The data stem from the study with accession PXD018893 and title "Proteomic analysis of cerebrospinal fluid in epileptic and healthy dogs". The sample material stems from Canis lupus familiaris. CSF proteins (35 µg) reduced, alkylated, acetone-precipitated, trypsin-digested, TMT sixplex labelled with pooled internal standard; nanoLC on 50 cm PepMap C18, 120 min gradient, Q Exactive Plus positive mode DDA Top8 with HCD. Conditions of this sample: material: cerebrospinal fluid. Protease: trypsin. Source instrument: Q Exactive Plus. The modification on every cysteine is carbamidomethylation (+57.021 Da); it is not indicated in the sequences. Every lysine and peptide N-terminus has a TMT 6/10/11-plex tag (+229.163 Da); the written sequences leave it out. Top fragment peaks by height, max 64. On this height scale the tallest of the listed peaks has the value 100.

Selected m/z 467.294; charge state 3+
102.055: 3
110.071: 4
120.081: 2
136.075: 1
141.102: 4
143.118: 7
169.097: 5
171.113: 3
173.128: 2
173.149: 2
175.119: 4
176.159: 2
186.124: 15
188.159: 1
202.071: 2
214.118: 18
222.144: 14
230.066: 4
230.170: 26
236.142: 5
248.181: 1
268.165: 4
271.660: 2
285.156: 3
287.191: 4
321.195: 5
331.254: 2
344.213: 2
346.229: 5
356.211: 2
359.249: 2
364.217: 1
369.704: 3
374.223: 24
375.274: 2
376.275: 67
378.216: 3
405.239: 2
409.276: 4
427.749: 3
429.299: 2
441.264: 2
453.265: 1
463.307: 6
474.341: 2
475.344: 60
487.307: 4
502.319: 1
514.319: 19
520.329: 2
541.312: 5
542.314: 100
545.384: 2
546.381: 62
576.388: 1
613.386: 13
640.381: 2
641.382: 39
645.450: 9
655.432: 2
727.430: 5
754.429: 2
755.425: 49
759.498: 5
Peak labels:
| m/z | ion |
|---|---|
| 141.102 | int. PA-CO |
| 143.118 | int. AV-CO |
| 169.097 | int. PA |
| 171.113 | int. AV |
| 186.124 | int. VN-CO |
| 214.118 | int. VN |
| 230.170 | intact tag |
| 268.165 | int. PAV |
| 285.156 | int. AVN |
| 287.191 | b1 |
| 346.229 | a2 |
| 356.211 | b2-H2O |
| 359.249 | y1-NH3 |
| 374.223 | b2 |
| 376.275 | y1 |
| 453.265 | b3-H2O |
| 475.344 | y2 |
| 514.319 | a4 |
| 542.314 | b4 |
| 546.381 | y3 |
| 613.386 | a5 |
| 641.382 | b5 |
| 645.450 | y4 |
| 727.430 | a6 |
| 755.425 | b6 |
| 759.498 | y5 |
Best candidate: GSPAVNVAVK (99%)
Mods: only the fixed ones | Elemental formula: C57[13C]8H112N14[15N]2O17 | Monoisotopic mass: 1398.8600 Da | Intensity explained: 83% | Protein: Transthyretin (TTR, A0A8C0YWX6)